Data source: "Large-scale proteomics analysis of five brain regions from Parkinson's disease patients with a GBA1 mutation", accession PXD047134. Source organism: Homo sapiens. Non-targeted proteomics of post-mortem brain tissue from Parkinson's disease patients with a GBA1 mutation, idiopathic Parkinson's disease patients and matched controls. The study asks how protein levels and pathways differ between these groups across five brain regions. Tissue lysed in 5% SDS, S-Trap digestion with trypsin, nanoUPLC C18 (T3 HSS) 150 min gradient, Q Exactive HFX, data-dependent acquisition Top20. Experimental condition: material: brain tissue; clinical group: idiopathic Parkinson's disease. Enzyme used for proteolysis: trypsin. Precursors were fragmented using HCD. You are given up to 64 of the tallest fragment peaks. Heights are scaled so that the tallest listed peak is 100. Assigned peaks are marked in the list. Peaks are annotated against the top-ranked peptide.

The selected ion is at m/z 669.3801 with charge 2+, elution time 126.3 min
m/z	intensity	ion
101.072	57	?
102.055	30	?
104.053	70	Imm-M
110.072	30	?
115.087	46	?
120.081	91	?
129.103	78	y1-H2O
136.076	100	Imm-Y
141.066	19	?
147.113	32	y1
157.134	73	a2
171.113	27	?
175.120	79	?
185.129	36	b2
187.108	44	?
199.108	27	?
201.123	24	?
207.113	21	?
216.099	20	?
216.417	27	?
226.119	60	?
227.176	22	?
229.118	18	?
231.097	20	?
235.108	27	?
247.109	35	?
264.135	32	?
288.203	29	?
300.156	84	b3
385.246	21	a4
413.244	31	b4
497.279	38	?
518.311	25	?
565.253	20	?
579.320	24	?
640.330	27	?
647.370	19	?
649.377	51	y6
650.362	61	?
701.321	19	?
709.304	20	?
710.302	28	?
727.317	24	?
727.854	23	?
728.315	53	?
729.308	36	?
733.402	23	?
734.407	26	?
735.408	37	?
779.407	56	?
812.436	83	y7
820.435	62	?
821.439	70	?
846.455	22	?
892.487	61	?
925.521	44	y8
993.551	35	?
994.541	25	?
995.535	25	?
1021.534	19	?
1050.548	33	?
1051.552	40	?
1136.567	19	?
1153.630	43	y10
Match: ALDLLYGMVSKK
Match confidence: very high, 99%
Mods: none; Formula: C61H104N14O17S; Calculated mass: 1336.7425 Da; Precursor mass error: +2.4 ppm; Bonds covered: 6 of 11; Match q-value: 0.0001; From protein: AP-3 complex subunit delta-1 (AP3D1, O14617); Protein's organism: Homo sapiens; Observed mass: 1336.746 Da; Residues whose order the peaks leave open: A1-L2, G7-K11
Probable second peptide in the scan: QYMEGFNDELEAFKER/3 at m/z 669.30, with y1 175.120, y5 650.362, y6 779.407, y7 892.487, y8 1021.534, y9 1136.567